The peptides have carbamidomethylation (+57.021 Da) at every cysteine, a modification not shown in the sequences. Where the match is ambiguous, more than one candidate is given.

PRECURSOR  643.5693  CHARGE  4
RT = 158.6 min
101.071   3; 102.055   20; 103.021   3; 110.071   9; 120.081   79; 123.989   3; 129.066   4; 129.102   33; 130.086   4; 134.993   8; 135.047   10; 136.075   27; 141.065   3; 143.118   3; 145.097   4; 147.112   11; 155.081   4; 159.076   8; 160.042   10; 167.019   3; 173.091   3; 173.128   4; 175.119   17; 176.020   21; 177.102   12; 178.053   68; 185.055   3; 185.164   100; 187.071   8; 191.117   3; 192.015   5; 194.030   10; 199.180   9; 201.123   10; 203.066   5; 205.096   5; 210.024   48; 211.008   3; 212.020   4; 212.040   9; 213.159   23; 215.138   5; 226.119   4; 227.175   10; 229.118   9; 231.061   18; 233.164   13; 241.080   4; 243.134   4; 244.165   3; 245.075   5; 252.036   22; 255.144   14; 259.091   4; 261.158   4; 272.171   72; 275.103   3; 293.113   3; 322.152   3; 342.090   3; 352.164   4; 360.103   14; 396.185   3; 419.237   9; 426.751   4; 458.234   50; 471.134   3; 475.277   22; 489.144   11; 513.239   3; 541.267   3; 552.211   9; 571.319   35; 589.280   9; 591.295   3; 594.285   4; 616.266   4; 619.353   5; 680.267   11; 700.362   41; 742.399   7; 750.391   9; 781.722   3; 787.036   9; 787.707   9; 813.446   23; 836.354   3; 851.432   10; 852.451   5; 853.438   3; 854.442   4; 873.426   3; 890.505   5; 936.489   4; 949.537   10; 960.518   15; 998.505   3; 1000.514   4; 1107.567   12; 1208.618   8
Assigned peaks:
- y1 +R, 175.119
- y2 +P, 272.171
- y4 +GE, 458.234
- y5 +I, 571.319
- y6 +E, 700.362
- y7 +L, 813.446
- y8 +F, 960.518
- y9 +F, 1107.567
- y10 +T, 1208.618
- y16++, 1000.514
- y19+++ +DDE, 787.036
- b2 +VI, 213.159
- y2-NH3, 255.144
- a2, 185.164
- int. GE-CO, 159.076
- int. GE, 187.071
- int. ID-CO, 201.123
- int. DD-CO, 203.066
- int. LE-CO, 215.138
- int. ID, 229.118
- int. DD, 231.061
- int. FL-CO, 233.164
- int. EE-H2O, 241.080
- int. LE, 243.134
- int. DE, 245.075
- int. EE, 259.091
- int. FL, 261.158
- int. EY-H2O, 275.103
- int. EY, 293.113
- int. DDE-H2O, 342.090
- int. DDE, 360.103
- int. DDEE, 489.144
- E immonium, 102.055
- F immonium, 120.081
- Y immonium, 136.075
Interpretation: VIDDEEYEKNKTFFLEIGEPR
ID confidence: 0.65
Competing matches: VIDDEEYEKNKTFFIEIGEPR - 0.30
The sequence fits with Ile and with Leu.
Looks chimeric with: GFFIKPTVFGGVQDDM(+15.99)R (3+, m/z 643.99): b2 205.096, y2 322.152, b3 352.164, y4 552.211, y5 680.267, y7 836.354

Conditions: Species in the dataset: Homo sapiens and Mus musculus. Sample conditions: material: iPSC-derived cardiomyocytes; time: day 105 of differentiation; extract: mitochondria-enriched protein extract. Enzyme used for proteolysis: trypsin. Run on Q Exactive.